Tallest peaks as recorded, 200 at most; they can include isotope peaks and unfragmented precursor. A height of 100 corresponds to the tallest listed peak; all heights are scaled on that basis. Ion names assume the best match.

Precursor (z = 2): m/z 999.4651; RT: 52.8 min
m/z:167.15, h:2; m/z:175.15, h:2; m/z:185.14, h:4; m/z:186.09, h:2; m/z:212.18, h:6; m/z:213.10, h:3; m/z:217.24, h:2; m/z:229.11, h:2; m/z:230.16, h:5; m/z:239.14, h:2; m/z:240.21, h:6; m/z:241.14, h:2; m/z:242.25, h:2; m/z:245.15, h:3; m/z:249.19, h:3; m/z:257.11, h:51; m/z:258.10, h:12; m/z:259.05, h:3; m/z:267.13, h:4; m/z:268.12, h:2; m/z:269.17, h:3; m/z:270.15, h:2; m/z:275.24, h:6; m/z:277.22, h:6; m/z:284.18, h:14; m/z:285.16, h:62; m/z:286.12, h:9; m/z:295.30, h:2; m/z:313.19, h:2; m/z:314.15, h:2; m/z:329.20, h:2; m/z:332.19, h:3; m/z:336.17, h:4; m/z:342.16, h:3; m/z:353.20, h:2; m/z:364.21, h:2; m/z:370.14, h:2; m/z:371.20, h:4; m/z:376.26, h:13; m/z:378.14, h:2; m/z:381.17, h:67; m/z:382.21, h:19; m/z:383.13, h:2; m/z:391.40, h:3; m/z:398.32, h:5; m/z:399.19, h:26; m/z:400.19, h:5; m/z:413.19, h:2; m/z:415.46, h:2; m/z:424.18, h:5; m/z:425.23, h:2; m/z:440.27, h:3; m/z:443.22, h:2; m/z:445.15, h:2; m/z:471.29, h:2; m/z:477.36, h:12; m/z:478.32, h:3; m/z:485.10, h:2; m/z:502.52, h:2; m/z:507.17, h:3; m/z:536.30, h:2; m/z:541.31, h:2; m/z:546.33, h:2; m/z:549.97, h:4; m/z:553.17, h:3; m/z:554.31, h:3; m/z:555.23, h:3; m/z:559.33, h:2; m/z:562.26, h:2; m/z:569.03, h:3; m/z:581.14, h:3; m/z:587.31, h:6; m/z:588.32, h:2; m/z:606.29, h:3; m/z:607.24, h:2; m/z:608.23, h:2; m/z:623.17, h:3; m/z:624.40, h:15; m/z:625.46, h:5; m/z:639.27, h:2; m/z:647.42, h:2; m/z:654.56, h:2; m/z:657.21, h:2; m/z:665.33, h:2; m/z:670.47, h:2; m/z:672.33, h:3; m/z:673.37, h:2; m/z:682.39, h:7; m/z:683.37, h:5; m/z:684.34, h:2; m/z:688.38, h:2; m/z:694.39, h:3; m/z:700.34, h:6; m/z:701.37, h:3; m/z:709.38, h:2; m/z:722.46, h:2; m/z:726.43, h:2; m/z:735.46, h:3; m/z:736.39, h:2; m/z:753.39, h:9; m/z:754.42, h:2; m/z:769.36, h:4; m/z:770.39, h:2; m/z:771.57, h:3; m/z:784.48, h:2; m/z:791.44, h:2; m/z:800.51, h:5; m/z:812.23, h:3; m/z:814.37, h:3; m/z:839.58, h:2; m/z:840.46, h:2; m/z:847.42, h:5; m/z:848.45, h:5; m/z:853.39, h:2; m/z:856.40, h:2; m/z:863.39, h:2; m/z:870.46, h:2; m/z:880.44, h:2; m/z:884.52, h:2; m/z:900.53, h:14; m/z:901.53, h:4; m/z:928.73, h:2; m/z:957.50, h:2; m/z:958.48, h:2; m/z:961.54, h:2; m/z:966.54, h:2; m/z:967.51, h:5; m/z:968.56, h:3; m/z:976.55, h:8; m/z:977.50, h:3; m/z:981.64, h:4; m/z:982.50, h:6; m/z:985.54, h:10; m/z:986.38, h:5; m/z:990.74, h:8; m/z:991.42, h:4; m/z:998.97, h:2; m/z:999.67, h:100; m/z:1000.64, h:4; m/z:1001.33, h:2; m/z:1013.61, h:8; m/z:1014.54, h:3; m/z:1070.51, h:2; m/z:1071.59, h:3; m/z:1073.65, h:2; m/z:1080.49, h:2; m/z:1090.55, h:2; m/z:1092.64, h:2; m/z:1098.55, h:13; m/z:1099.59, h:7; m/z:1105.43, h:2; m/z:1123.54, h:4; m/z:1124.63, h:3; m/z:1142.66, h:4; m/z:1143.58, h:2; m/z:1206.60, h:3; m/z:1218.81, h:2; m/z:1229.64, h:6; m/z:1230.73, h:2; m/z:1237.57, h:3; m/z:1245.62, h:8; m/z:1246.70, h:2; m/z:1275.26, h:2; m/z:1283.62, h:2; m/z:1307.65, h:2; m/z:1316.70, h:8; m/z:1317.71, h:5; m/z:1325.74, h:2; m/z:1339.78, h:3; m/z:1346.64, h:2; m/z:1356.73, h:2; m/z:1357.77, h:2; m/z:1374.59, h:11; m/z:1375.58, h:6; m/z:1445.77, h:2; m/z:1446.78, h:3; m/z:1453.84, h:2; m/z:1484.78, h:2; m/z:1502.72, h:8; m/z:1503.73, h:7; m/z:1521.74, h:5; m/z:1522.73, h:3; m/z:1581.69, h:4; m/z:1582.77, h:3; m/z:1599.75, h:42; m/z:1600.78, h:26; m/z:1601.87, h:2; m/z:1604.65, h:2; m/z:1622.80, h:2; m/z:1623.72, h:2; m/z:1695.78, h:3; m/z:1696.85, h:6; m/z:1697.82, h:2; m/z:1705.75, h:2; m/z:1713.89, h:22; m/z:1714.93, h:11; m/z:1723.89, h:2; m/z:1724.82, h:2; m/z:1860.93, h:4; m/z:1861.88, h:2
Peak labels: {"275.24": "y2", "376.26": "y3", "477.36": "y4", "624.40": "y5", "753.39": "y6", "900.53": "y7", "1013.61": "y8", "1142.66": "y9", "1229.64": "y10", "1316.70": "y11", "1445.77": "y12", "1502.72": "y13", "1599.75": "y14", "1713.89": "y15", "1860.93": "y16", "285.16": "b2", "399.19": "b3", "682.39": "b6", "769.36": "b7", "856.40": "b8", "985.54": "b9", "1098.55": "b10", "1245.62": "b11", "1374.59": "b12", "1521.74": "b13", "1622.80": "b14", "1723.89": "b15", "735.46": "y6-H2O", "1484.78": "y13-H2O", "1696.85": "y15-NH3", "267.13": "b2-H2O", "381.17": "b3-H2O", "536.30": "b5-NH3", "665.33": "b6-NH3", "967.51": "b9-H2O", "1080.49": "b10-H2O", "1356.73": "b12-H2O", "257.11": "a2", "371.20": "a3", "990.74": "parent-H2O^2", "400.19": "b3 iso1", "625.46": "y5 iso1", "754.42": "y6 iso1", "770.39": "b7 iso1", "901.53": "y7 iso1", "968.56": "b9-H2O iso1", "986.38": "b9 iso1", "1014.54": "y8 iso1", "1099.59": "b10 iso1", "1143.58": "y9 iso1", "1230.73": "y10 iso1", "1246.70": "b11 iso1", "1317.71": "y11 iso1", "1375.58": "b12 iso1", "1522.73": "b13 iso1", "1600.78": "y14 iso1", "1623.72": "b14 iso1", "1697.82": "y15-NH3 iso1", "1714.93": "y15 iso1", "1724.82": "b15 iso1", "1861.88": "y16 iso1"}
Peptide call: HFNPGESSEIFEFTTQK [very strong, 99%]
Monoisotopic mass: 1996.9167 Da | Taxon: Homo sapiens | Order not fixed by the main ion series: Q16-K17

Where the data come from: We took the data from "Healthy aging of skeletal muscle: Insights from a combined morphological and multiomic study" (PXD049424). This one is from Homo sapiens. Label-free proteomic profiling of healthy human skeletal muscle biopsies from two groups, to describe molecular differences in muscle under physiological conditions. The proteomes of the two groups were compared as part of a combined morphological, transcriptomic and proteomic study. The sample: material: skeletal muscle biopsy; clinical group: healthy (no neuromuscular disorder); extract: whole tissue protein lysate, tryptic digest. Proteins were subjected to digestion with trypsin. These are HCD spectra acquired on Orbitrap Fusion Lumos. Low-resolution MS/MS; allow 0.5 m/z on fragment masses.